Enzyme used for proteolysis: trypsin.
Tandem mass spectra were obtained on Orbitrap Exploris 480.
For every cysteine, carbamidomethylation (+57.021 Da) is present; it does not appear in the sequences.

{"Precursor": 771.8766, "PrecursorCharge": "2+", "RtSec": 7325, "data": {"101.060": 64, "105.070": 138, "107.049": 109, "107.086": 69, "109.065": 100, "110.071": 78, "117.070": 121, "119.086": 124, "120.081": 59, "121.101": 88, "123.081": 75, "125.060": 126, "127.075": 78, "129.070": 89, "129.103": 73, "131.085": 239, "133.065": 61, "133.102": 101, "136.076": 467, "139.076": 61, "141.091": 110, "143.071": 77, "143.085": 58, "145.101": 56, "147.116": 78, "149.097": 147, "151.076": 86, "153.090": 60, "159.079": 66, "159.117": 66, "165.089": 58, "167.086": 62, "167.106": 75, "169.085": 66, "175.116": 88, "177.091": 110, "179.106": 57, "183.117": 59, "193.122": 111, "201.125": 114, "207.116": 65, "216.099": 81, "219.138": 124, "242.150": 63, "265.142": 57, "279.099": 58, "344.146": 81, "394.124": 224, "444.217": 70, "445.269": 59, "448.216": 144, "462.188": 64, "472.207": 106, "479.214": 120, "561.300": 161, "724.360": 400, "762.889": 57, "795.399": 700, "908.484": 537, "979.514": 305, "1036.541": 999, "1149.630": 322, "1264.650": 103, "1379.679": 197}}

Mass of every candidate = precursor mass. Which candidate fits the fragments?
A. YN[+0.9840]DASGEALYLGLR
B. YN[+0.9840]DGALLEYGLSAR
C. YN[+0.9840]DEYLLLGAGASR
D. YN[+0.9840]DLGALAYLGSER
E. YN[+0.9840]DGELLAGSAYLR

Candidate D. Series b and y, matched ions: 6 for A, 8 for B, 6 for C, 13 for D and 6 for E.

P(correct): 0.99
Ion assignments:
* 136.08 = Y immonium
* 175.12 = y1
* 242.15 = int. LGA
* 279.10 = b2
* 344.15 = int. N[+0.9840]DL
* 394.12 = b3
* 448.22 = y4
* 561.30 = y5
* 724.36 = y6
* 795.40 = y7
* 908.48 = y8
* 979.51 = y9
* 1036.54 = y10
* 1149.63 = y11
* 1264.65 = y12
* 1379.68 = y13